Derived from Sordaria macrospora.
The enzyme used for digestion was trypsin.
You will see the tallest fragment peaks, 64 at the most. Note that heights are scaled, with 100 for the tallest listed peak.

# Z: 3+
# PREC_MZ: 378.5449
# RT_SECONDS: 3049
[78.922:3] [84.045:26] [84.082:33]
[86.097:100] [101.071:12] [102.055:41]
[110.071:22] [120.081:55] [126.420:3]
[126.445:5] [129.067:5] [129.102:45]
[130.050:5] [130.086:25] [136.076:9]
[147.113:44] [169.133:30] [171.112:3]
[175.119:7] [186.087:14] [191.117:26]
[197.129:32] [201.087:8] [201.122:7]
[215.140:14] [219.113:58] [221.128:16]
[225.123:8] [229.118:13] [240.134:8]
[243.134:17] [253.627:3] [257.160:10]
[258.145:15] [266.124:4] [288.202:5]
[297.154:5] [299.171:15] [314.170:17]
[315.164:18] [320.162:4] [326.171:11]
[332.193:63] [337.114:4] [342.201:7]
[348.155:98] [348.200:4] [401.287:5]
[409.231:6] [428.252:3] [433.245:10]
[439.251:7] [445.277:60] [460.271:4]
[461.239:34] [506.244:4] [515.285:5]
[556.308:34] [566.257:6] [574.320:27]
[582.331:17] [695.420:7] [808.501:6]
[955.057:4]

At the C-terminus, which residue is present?
Lysine (K).

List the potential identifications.
FAELVELGQK, 99%

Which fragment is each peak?
y1 +K 147.113, y3 +GQ 332.193, y4 +L 445.277, y5 +E 574.320, b2 +FA 219.113, b3 +E 348.155, b4 +L 461.239, y1-H2O 129.102, y1-NH3 130.086, y2-H2O 257.160, y2-NH3 258.145, y3-NH3 315.164, y4-NH3 428.252, y5-H2O 556.308, a2 191.117, a3 320.162, a4 433.245, internal LG 171.112, internal GQ 186.087, internal AE 201.087, internal VE-CO 201.122, internal EL-CO 215.140, internal EL-H2O 225.123, internal VE 229.118, internal EL 243.134, internal LGQ 299.171, internal AEL 314.170, internal ELV 342.201, Imm-E-H2O 84.045, Imm-K-NH3 84.082, Imm-L/I 86.097, Imm-Q 101.071, Imm-E 102.055, Imm-F 120.081

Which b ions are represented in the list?
b2, b3 and b4.

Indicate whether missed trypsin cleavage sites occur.
No missed sites.

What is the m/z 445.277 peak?
The ion y4 gives the peak at m/z 445.277; it corresponds to the last 4 residues (LGQK), charge 1+.